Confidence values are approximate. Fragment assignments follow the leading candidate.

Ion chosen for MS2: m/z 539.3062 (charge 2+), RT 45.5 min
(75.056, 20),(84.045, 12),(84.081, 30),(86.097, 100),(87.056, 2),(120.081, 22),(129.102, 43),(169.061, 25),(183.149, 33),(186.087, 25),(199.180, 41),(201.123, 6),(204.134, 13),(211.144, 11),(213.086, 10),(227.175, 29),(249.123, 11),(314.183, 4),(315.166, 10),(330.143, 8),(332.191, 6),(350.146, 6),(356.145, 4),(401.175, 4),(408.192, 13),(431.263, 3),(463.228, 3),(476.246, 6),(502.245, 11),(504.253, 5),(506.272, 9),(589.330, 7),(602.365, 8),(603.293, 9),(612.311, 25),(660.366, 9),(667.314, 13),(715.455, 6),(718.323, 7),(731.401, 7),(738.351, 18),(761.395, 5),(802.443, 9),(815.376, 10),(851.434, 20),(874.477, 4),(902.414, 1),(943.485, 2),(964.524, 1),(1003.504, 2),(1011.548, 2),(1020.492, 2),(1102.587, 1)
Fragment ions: L/I immonium (86.097) | N immonium (87.056) | a2 (199.180) | b2 (227.175) | y5 (504.253) | y6 (667.314) | y7 (738.351) | y8 (851.434) | y9 (964.524)
Matches:
1. LLLAYNSGAR, 99%
Modified residues: none; Molecular formula: C48H80N14O14; Precursor error: +0.0 ppm; Bonds covered: 5 of 9; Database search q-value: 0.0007; Protein's organism: Mus musculus; Precursor neutral mass: 1076.598 Da; Stretches of unproven order: N6-R10
Likely interfering peptide: GQPLPDHLQMAVQGK [z=3] - b2 (186.087) | y2 (204.134) | y3 (332.191) | y4 (431.263) | y7 (761.395) | y8 (874.477)

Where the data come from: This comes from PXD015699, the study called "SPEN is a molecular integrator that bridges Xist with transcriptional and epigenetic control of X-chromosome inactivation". The material is from Mus musculus. Conditions of this sample: material: nuclear extract; extract: GFP-trap immunoprecipitate. The proteins had been digested by trypsin. Acquisition details: instrument Q Exactive HF-X, fragmentation HCD.